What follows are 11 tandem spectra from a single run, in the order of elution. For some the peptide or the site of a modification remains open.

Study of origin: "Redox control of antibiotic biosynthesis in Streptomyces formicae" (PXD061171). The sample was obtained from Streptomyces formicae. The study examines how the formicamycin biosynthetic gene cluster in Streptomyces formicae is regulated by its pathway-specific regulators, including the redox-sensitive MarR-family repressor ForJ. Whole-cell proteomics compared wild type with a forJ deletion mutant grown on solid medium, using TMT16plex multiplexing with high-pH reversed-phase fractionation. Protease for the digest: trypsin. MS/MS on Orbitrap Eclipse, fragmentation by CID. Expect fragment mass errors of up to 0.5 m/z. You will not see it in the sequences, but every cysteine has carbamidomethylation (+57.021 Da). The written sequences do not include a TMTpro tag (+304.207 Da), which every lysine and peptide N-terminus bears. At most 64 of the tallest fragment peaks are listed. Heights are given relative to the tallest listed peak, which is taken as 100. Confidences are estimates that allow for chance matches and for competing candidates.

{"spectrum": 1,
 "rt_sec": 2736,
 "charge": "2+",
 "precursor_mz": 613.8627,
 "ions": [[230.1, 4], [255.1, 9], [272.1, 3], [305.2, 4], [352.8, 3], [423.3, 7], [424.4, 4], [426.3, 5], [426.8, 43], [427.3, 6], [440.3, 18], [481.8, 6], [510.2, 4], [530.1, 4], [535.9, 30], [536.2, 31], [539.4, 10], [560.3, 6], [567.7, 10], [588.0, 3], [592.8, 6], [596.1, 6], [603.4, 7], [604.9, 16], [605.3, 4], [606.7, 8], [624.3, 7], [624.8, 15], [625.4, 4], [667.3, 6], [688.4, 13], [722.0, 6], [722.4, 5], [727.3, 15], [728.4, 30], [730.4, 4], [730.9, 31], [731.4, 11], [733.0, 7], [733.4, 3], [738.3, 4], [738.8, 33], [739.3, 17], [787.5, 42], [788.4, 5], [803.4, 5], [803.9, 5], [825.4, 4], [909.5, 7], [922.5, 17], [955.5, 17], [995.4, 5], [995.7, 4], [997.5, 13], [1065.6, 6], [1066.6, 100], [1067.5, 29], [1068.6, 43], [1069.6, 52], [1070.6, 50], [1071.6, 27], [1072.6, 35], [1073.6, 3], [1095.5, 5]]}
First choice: PSAQVPAPR
How sure: 0.90
Formula: C48[13C]7H92N14[15N]2O15
Error: +0.4 ppm
Explained intensity: 17%
Bond coverage: 6 of 8
Order not fixed by the main ion series: P6-A7, P8-R9
Fragment annotation:
- y2-NH3+, 255.1
- y2+, 272.1
- y4-NH3+, 423.3
- y4+, 440.3
- y5+, 539.4
- b3+, 560.3
- p-H2O++, 604.9
- y6+, 667.3
- b4+, 688.4
- y7+, 738.3
- b5+, 787.5
- b5+ isotope, 788.4
- y8+, 825.4
- b7+, 955.5

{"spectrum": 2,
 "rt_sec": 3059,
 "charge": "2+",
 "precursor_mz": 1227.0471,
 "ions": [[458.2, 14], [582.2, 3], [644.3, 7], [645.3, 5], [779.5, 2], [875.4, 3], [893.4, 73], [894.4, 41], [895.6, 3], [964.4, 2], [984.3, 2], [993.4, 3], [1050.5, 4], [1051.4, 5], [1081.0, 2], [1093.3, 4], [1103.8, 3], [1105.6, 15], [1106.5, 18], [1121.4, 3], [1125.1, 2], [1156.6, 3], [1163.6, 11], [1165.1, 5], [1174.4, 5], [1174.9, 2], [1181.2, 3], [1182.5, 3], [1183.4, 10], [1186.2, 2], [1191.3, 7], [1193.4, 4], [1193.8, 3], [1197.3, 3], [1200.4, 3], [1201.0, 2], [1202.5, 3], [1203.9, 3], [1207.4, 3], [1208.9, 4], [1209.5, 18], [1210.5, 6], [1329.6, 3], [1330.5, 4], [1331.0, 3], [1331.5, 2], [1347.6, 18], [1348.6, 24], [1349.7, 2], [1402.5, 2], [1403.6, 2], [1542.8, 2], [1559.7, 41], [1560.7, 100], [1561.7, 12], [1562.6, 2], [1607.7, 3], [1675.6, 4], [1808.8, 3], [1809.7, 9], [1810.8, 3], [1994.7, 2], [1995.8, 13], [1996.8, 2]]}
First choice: GSGGGSADPDEPAGFSDADEPGR via the M+1 peak
How sure: 0.90
Formula: C94[13C]7H151N27[15N]2O42
Explained intensity: 42%
Bond coverage: 7 of 22
Order not fixed by the main ion series: G1-D8, P9-D10, E11-P12, F15-D17, A18-D19, E20-R23
Fragment annotation:
- y4+, 458.2
- y6+, 644.3
- b8-H2O+, 875.4
- b8+, 893.4
- b8+ isotope, 894.4
- y9+, 993.4
- y10+, 1050.5
- b10+, 1105.6
- y11+, 1121.4
- y13-H2O+, 1329.6
- y13-NH3+, 1330.5
- y13+, 1347.6
- b13+, 1402.5
- b13+ isotope, 1403.6
- y15+, 1559.7
- b17+, 1808.8
- b19+, 1994.7

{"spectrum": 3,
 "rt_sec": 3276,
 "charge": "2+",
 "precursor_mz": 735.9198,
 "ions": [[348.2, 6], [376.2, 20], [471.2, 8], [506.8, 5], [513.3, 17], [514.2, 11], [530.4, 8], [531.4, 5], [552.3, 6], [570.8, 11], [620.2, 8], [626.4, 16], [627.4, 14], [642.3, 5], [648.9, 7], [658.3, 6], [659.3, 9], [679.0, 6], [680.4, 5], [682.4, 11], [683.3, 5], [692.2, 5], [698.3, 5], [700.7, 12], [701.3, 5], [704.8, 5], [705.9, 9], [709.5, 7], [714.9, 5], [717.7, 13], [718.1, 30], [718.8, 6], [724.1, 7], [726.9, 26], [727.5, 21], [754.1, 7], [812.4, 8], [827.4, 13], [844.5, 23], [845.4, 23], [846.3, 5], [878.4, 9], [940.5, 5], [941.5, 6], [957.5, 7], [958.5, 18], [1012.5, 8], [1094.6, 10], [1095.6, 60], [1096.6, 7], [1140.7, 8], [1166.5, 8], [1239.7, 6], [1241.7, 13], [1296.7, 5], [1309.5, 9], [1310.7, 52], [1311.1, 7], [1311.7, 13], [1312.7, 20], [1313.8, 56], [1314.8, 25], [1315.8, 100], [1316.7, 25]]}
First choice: AHIWQ[Deamidated]AQVGR
How sure: 0.80
Other contenders: AHIWQAQ[Deamidated]VGR (prob. 0.05)
Fragment annotation (first sequence):
- a1+, 348.2
- b1+, 376.2
- b6++, 506.8
- b2+, 513.3
- y5+, 530.4
- b7++, 570.8
- b3+, 626.4
- y6-NH3+, 642.3
- y6+, 659.3
- p-H2O++, 726.9
- b4+, 812.4
- y7-H2O+, 827.4
- y7+, 845.4
- y7+ isotope, 846.3
- y8-H2O+, 940.5
- b5+, 941.5
- y8+, 958.5
- b6+, 1012.5
- y9+, 1095.6
- y9+ isotope, 1096.6
- b7+, 1140.7
- b8+, 1239.7
- b9+, 1296.7

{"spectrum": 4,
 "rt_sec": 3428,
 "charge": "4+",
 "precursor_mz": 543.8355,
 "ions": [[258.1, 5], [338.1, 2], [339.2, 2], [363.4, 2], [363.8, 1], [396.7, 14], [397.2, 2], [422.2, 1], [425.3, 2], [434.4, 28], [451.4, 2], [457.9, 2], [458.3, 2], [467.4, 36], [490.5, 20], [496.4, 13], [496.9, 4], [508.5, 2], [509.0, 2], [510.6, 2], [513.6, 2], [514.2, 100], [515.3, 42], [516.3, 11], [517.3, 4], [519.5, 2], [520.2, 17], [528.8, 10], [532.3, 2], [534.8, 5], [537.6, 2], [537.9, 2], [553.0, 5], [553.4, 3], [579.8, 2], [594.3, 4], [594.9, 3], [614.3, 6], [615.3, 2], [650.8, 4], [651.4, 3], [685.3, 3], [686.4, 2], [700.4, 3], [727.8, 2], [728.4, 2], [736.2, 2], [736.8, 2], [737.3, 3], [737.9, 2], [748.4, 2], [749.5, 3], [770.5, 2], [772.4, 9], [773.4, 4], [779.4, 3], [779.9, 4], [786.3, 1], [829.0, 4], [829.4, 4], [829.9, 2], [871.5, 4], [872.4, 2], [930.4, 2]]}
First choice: VKHDVIVSAVPATAR via the M+1 peak
How sure: 0.99
Formula: C85[13C]14H169N23[15N]4O26
Explained intensity: 52%
Bond coverage: 5 of 14
Order not fixed by the main ion series: V1-I6, P11-R15
Fragment annotation:
- b7+++, 467.4
- b8-H2O+++, 490.5
- b8+++, 496.4
- b9-H2O+++, 514.2
- b9+++, 520.2
- y6+, 614.3
- y6+ isotope, 615.3
- y7+, 685.3
- y7+ isotope, 686.4
- b7++, 700.4
- y8+, 772.4
- y8+ isotope, 773.4
- b9++, 779.4
- b10++, 829.0
- y9+, 871.5
- y9+ isotope, 872.4

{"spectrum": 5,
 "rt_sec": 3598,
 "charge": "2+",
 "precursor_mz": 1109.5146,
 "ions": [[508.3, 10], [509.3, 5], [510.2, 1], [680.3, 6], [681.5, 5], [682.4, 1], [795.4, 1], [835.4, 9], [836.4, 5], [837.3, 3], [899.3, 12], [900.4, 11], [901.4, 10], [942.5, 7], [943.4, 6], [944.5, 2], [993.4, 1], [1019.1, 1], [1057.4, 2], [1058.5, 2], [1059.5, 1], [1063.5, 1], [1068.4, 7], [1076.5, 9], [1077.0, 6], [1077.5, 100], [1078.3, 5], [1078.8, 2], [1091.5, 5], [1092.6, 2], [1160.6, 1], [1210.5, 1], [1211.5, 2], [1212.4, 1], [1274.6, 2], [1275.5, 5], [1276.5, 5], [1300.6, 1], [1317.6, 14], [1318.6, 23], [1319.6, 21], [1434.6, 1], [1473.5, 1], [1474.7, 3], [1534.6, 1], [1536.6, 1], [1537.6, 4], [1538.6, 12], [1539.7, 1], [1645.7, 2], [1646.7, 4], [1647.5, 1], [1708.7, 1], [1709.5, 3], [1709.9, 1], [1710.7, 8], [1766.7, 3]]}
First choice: M[Oxidation]ACTDPYDFDGDGK via the M+2 peak
How sure: 0.90
Formula: C82[13C]14H144N18[15N]4O33S2
Explained intensity: 15%
Bond coverage: 6 of 13
Order not fixed by the main ion series: M1-D5, P6-Y7, G11-D12, G13-K14
Fragment annotation:
- y2+, 508.3
- y4+, 680.3
- y5+, 795.4
- b5+, 899.3
- y6+, 942.5
- y7+, 1057.4
- y9+, 1317.6
- b10+, 1536.6
- b12+, 1708.7

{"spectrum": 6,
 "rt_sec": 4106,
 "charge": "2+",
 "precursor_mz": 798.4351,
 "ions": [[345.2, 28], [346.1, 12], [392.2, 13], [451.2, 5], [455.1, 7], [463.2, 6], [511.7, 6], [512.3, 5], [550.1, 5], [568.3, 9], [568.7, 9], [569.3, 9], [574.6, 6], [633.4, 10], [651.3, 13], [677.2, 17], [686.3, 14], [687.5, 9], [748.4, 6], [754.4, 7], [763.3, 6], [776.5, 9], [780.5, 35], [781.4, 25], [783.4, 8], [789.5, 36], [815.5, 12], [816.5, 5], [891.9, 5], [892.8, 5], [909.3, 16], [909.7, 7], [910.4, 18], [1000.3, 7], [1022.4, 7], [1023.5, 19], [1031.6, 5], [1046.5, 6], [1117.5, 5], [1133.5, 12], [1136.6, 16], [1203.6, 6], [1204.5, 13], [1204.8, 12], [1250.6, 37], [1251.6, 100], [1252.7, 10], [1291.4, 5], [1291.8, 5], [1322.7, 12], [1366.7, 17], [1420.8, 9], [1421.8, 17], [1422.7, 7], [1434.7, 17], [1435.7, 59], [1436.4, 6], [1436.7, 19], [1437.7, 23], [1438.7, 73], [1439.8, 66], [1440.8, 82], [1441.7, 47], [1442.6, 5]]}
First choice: SASTEELIDAVR via the M+1 peak
How sure: 0.99
Formula: C61[13C]7H116N16[15N]2O25
Explained intensity: 20%
Bond coverage: 9 of 11
Order not fixed by the main ion series: I8-D9, A10-V11
Fragment annotation:
- y3+, 345.2
- b1+, 392.2
- b2+, 463.2
- b3+, 550.1
- b4-H2O+, 633.4
- b4+, 651.3
- y6+, 686.3
- b5-NH3+, 763.3
- b5+, 780.5
- y7+, 815.5
- y7+ isotope, 816.5
- b6+, 909.3
- b7+, 1022.4
- b8-H2O+, 1117.5
- y11+, 1203.6
- b9+, 1250.6
- b11+, 1420.8

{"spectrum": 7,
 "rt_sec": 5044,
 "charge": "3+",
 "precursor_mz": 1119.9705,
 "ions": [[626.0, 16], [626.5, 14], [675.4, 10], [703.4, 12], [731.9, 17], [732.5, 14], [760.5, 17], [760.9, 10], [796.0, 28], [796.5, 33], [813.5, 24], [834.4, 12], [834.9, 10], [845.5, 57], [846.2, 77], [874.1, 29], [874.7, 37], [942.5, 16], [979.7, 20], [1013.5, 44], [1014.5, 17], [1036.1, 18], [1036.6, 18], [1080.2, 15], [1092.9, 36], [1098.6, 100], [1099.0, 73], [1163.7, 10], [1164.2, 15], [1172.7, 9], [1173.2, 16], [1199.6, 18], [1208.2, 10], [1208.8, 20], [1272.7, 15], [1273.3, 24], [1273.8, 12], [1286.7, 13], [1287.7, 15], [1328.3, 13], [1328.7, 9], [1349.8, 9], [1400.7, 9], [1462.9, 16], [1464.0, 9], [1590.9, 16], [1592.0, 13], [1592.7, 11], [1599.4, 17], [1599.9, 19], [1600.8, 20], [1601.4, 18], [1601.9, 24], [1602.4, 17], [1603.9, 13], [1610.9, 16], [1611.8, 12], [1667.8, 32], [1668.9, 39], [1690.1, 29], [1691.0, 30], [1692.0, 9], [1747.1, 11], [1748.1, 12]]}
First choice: LVADKDVLGAVGPLNSSVAESM[Oxidation]QK via the M+1 peak
How sure: 0.98
Formula: C128[13C]21H253N31[15N]6O46S
Explained intensity: 47%
Bond coverage: 14 of 23
Order not fixed by the main ion series: L1-D4, K5-D6, P13-L14, S17-V18, S21-K24
Fragment annotation:
- b6++, 626.0
- b7++ or a4+, 675.4
- b4+, 703.4
- b8++, 731.9
- b9++, 760.5
- b10++, 796.0
- y4+, 813.5
- y13++, 834.4
- b11++, 845.5
- b12++, 874.1
- y5+, 942.5
- y6+, 1013.5
- y6+ isotope, 1014.5
- b15++, 1036.1
- b18-H2O++, 1163.7
- b18++, 1172.7
- y8+, 1199.6
- b19++, 1208.2
- b20++, 1272.7
- y9+, 1286.7
- b7+, 1349.8
- y10+, 1400.7
- b8+, 1462.9
- b8+ isotope, 1464.0
- b10+, 1590.9
- b10+ isotope, 1592.0
- y12+, 1610.9
- y12+ isotope, 1611.8
- y13+, 1667.8
- y13+ isotope, 1668.9
- b11+, 1690.1
- b11+ isotope, 1691.0
- b12+, 1747.1
- b12+ isotope, 1748.1

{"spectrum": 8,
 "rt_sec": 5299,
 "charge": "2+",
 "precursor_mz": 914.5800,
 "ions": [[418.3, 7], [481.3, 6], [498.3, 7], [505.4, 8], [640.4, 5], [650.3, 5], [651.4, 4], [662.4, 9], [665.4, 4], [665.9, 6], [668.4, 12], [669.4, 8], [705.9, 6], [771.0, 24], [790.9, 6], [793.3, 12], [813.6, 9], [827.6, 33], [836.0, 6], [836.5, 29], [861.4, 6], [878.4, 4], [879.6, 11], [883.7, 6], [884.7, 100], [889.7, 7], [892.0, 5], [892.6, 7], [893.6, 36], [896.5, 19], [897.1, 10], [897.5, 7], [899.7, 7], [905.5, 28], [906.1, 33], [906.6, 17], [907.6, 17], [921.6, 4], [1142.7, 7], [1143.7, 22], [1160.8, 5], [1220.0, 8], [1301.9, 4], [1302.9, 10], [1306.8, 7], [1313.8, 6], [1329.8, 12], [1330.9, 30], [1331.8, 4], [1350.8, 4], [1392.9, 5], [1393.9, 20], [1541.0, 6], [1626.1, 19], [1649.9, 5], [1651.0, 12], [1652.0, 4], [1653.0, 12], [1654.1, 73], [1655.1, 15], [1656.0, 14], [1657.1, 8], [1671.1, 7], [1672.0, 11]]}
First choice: LSYPRPLVVPILR via the M+1 peak
How sure: 0.70
Fragment annotation:
- b1+, 418.3
- y4-NH3+, 481.3
- y4+, 498.3
- b2+, 505.4
- a3+, 640.4
- b3-H2O+, 650.3
- y11++, 662.4
- b3+, 668.4
- y8-NH3+, 889.7
- a5+, 893.6
- b5+, 921.6
- y10-NH3+, 1142.7
- a9+, 1301.9
- b9+, 1329.8
- y12-NH3+, 1392.9
- b12+, 1653.0

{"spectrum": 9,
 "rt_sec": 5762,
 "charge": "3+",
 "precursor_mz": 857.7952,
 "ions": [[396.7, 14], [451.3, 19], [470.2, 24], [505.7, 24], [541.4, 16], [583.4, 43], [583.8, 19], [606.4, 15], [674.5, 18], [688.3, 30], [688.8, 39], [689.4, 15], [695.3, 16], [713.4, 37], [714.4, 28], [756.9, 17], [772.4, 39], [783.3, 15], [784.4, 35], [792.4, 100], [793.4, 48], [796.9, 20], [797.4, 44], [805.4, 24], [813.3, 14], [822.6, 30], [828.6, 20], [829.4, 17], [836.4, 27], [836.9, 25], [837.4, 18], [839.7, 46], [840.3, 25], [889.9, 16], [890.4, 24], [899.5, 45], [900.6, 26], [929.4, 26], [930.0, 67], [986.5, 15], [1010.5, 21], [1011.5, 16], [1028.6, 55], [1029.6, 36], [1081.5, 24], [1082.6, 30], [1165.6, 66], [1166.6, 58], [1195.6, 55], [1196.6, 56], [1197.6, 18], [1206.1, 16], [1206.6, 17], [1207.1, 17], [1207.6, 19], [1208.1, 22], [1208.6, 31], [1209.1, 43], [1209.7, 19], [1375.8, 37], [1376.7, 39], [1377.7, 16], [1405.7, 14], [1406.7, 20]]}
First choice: GPFADFAANPIHEADIAAVALR via the M+1 peak
How sure: 0.90
Other contenders: GPFADFAAN[Deamidated]PIHEADIAAVALR (prob. 0.05)
Formula: C111[13C]7H181N29[15N]2O33
Explained intensity: 49%
Bond coverage: 11 of 21
Order not fixed by the main ion series: G1-F3, A4-D5, F6-A7, P10-I11, A17-R22
Fragment annotation (first sequence):
- y11++, 583.4
- b3+, 606.4
- y13++, 688.8
- y7+, 713.4
- b12++, 772.4
- b5+, 792.4
- b5+ isotope, 793.4
- y8+, 828.6
- b13++, 836.4
- y17++, 890.4
- y9+, 899.5
- y9+ isotope, 900.6
- b15++, 929.4
- b16++, 986.5
- b7+, 1010.5
- b7+ isotope, 1011.5
- y10+, 1028.6
- y10+ isotope, 1029.6
- b8+, 1081.5
- y11+, 1165.6
- y11+ isotope, 1166.6
- b9+, 1195.6
- y13+, 1375.8
- y13+ isotope, 1376.7
- b11+, 1405.7

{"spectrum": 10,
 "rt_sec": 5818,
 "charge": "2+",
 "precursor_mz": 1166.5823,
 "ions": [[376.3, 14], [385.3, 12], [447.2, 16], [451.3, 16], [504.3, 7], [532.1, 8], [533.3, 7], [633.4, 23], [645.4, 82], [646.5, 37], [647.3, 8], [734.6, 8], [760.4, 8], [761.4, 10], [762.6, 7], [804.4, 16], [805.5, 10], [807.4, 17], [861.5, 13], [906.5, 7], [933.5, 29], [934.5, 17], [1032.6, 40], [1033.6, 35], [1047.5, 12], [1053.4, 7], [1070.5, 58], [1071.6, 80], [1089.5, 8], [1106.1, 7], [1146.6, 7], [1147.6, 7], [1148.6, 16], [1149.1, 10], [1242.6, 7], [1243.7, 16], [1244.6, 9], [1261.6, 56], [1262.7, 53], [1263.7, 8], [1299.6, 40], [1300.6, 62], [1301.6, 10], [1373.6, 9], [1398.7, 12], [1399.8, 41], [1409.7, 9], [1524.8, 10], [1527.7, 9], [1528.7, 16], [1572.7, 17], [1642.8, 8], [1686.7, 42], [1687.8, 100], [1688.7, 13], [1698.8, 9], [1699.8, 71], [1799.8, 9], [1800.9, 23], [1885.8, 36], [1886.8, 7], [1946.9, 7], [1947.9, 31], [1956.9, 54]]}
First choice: AAGEGN[Deamidated]EVGGDFYDLFPIR
How sure: 0.85
Formula: C99[13C]7H155N23[15N]2O34
Error: +6.7 ppm
Explained intensity: 50%
Bond coverage: 16 of 18
Order not fixed by the main ion series: P17-R19
Fragment annotation:
- b1+, 376.3
- y3+, 385.3
- b2+, 447.2
- b3+, 504.3
- b4+, 633.4
- y5+, 645.4
- y5+ isotope, 646.5
- y6+, 760.4
- b7+, 934.5
- y8-NH3+, 1053.4
- y8+, 1070.5
- b10+, 1147.6
- y10+, 1242.6
- y11+, 1299.6
- y12+, 1398.7
- b12+, 1409.7
- y13+, 1527.7
- b13+, 1572.7
- y14+, 1642.8
- b14+, 1687.8
- b14+ isotope, 1688.7
- y15+, 1699.8
- b15+, 1800.9
- y17+, 1885.8
- y17+ isotope, 1886.8
- b16+, 1947.9
- y18+, 1956.9

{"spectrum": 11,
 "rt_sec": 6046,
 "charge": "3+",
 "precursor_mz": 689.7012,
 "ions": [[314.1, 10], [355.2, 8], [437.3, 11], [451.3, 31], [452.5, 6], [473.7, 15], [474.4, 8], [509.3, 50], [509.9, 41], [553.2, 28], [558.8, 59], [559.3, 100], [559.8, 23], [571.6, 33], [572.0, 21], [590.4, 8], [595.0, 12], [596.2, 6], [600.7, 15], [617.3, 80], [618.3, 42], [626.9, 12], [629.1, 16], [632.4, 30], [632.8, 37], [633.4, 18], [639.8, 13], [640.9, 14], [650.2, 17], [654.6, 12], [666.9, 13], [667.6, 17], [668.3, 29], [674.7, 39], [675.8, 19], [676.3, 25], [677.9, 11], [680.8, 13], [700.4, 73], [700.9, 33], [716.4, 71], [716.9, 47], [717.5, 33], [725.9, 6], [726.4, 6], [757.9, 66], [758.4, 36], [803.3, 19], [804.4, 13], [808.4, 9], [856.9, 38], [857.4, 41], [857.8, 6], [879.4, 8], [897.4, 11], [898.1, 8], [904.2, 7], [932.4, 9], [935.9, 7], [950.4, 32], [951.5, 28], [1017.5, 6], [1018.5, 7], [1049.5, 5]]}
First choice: EGGWVLAVFSVPESER via the M+1 peak
How sure: 0.90
Formula: C88[13C]7H145N21[15N]2O28
Explained intensity: 27%
Bond coverage: 5 of 15
Order not fixed by the main ion series: E1-A7, P12-R16
Fragment annotation:
- b8++, 559.3
- y5+, 617.3
- y5+ isotope, 618.3
- b9++, 632.8
- y12++ or b10-H2O++, 666.9
- b10++, 676.3
- y6+, 716.4
- y7+, 803.3
- y8+, 950.4
- b7+, 1017.5
- y9+, 1049.5